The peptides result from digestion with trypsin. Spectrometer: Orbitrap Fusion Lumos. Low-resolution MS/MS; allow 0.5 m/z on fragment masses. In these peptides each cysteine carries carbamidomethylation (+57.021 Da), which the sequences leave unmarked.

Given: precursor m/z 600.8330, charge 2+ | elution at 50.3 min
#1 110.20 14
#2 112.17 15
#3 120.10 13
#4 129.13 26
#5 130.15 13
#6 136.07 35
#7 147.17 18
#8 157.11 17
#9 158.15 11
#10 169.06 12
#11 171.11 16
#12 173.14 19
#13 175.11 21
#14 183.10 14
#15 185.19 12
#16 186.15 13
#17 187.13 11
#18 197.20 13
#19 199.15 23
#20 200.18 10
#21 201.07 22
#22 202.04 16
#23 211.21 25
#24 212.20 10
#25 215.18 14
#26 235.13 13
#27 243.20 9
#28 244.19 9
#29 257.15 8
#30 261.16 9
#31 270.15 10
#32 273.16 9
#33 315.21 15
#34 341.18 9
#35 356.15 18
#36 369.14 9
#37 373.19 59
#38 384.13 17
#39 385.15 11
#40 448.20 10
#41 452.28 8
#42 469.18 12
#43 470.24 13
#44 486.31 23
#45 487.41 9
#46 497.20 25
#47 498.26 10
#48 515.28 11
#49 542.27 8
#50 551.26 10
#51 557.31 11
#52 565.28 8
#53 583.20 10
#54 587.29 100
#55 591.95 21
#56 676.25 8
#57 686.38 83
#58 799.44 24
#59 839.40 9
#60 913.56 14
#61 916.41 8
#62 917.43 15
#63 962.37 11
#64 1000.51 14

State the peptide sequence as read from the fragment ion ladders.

At charge 2+, a precursor m/z of 600.8330 gives a neutral mass of 1199.651 Da.

y ladder from the C-terminus, baseline water + proton = 19.018:
y1 175.11: +156.09 = R
y3 373.19: +198.08 = tentatively P + T, or V + V, order unknown
y4 486.31: +113.12 = L/I
y5 587.29: +100.98 = T
y6 686.38: +99.09 = V
y7 799.44: +113.06 = L/I
y8 913.56: +114.12 = N
y9 1000.51: +86.95 = S
From the end of the y ladder to the whole peptide (MH+): 200.15 = tentatively A + E, or L/I + S, or T + V, order unknown

Take a proton (1.007) as the start and read the b series from the N-terminus:
b2 201.07: +200.06 = tentatively A + E, or L/I + S, or T + V, order unknown
b? 515.28: +314.21 = tentatively K/Q + W, order unknown

These steps get as far as [200.06]SNLVTL[198.08]R, leaving the gaps open. Read L as L or I.

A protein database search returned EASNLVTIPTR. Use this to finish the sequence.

EA accounts for the 200.06 gap (calc. 200.080).
PT accounts for the 198.08 gap (calc. 198.100).
Whole peptide: calculated 1199.651 Da, measured 1199.651.

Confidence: very high
Interpreted peaks: y1 at 175.11; y3 at 373.19; y4 at 486.31; y5 at 587.29; y6 at 686.38; y7 at 799.44; y8 at 913.56; y9 at 1000.51; b2 at 201.07; b5 at 515.28; y1-H2O at 157.11; y3-NH3 at 356.15; b2-H2O at 183.10; b3-H2O at 270.15; b4-H2O at 384.13; b5-H2O at 497.20; a2 at 173.14; parent-H2O^2 at 591.95; y4 isotope at 487.41; b5-H2O isotope at 498.26